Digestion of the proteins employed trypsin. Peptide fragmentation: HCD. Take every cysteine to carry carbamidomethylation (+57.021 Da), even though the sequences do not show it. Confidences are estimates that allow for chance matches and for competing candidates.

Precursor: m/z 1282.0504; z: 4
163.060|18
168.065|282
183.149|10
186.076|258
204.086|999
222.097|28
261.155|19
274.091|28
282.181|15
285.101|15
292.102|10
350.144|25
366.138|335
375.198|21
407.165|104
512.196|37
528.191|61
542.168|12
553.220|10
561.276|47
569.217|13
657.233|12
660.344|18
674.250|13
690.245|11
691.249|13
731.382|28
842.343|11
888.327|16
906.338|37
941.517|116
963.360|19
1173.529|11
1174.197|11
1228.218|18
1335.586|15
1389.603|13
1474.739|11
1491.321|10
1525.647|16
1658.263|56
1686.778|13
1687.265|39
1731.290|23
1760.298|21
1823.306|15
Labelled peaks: no ion series assigned
Match: no confident match